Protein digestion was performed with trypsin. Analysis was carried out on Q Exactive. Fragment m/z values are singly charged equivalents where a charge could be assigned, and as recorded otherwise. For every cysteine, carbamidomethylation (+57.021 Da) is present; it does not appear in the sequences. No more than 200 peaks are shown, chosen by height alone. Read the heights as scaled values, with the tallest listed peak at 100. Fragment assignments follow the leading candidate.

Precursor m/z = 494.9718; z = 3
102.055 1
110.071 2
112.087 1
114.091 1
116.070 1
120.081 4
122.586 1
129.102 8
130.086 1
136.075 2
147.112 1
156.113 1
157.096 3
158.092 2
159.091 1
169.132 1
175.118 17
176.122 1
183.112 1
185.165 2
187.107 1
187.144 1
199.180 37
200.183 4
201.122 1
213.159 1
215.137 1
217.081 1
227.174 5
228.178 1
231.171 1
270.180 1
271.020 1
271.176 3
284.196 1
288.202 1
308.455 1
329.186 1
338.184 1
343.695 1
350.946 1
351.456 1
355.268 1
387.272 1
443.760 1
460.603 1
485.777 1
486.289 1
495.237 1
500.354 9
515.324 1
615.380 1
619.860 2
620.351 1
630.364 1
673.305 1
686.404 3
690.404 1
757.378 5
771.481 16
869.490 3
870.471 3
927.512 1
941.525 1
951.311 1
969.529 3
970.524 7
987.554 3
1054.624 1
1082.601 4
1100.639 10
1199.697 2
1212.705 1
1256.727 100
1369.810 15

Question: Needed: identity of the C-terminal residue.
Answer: R = arginine.

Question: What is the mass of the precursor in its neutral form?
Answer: By the relation M = (m/z − 1.00728) × 3, M is 1481.894 Da.

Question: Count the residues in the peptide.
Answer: 13 residues in total.

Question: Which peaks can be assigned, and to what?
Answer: [(1256.727, "y11"), (199.180, "a2"), (175.118, "y1"), (771.481, "y6"), (1369.810, "y12"), (1100.639, "y9"), (500.354, "y4"), (129.102, "int(GV-CO)"), (970.524, "y8-NH3"), (227.174, "b2"), (200.183, "a2 13C"), (987.554, "y8"), (271.176, "y2-NH3"), (157.096, "int(GV)"), (158.092, "y1-NH3"), (1199.697, "y10"), (185.165, "int(VI-CO)"), (619.860, "y11-H2O++"), (288.202, "y2"), (615.380, "y5"), (284.196, "b3"), (270.180, "int(LGV)"), (387.272, "y3"), (112.087, "immonium R-NH3"), (176.122, "y1 13C"), (620.351, "y11-NH3++"), (443.760, "y7++"), (187.144, "int(IT-CO)"), (215.137, "int(IT)"), (213.159, "int(VI)"), (228.178, "b2 13C"), (217.081, "int(TD)")]

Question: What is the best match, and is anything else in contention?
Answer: LLGVITDRDLVIR (prob. 99%)

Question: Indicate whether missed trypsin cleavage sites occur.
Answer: Missed after R8; count 1.